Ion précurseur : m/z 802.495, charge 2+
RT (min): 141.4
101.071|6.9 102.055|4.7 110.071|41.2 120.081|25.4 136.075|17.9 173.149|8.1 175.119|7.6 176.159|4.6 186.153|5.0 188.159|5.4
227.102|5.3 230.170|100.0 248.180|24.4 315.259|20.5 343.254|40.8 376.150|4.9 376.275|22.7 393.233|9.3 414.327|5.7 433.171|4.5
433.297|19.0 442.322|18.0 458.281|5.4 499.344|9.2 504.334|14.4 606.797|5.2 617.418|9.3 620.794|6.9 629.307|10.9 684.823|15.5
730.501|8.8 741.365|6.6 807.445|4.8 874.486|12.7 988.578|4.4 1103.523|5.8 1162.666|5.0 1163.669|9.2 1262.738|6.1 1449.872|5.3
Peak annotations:
376.275	y1 +K[+229.1629]
433.297	y2 +G
504.334	y3 +A
617.418	y4 +L
730.501	y5 +I
1162.666	y9
343.254	b1 +[+229.1629]-L
442.322	b2 +V
499.344	b3 +G
874.486	b6 +PYD
315.259	a1
414.327	a2
376.150	int PYD
433.171	int GPYD
136.075	imm(Y)
230.170	whole tag
Call: [+229.1629]-LVGPYDILAGK[+229.1629] [99%]
Formula: C70[13C]8H128N14[15N]2O19
Theoretical neutral mass: 1602.9751 Da
Bond coverage: 8 of 10
Protein: Histone PARylation factor 1 (Hpf1, Q8CFE2)
Species: Mus musculus
Neutral mass: 1602.975 Da
Stretches of unproven order: P4-D6

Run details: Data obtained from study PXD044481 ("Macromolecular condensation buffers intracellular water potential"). The sample was obtained from Mus musculus. Conditions of this sample: material: primary lung fibroblasts; tmt channels: control, hypoosmotic, hyperosmotic, low temperature, high temperature (duplicates) mixed in one run. The digestion used trypsin. Tandem mass spectra were obtained on Q Exactive by means of HCD fragmentation.